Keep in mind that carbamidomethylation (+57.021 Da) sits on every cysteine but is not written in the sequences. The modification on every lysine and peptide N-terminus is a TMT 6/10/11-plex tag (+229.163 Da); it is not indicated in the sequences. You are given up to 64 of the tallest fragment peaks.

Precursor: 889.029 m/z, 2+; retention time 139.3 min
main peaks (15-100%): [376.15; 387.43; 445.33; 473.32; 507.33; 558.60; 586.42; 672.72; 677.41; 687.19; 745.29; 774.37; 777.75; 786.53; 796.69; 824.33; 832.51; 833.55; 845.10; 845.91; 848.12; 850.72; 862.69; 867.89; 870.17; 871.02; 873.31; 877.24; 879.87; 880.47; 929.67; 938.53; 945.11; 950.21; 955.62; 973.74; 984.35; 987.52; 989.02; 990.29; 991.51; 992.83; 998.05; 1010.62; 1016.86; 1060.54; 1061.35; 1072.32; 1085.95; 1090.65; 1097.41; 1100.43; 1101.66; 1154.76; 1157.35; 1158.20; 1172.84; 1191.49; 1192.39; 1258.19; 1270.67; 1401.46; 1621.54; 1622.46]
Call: GWLTVSNIGIMK, secure
PTMs: only the fixed ones | Formula: C76[13C]8H139N17[15N]2O20S | Bond coverage: 9 of 11 | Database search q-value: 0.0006 | From protein: Dynamin-3 (Dnm3, Q8BZ98) | Stretches of unproven order: G1-W2, G9-I10
Ion assignments: y1 at 376.15; a2 at 445.33; b2 at 473.32; y2 at 507.33; b3 at 586.42; y4 at 677.41; b4 at 687.19; b5 at 786.53; b6 at 873.31; precursor-H2O++ at 879.87; b7 at 987.52; y7 at 991.51; y8 at 1090.65; b8 at 1100.43; y9 at 1191.49; b10 at 1270.67

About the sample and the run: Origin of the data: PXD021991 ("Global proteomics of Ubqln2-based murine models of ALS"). Species in the dataset: Homo sapiens and Mus musculus. Peptides were produced with trypsin as the protease. Peptide fragmentation: CID. Fragment m/z values are accurate only to about 0.5.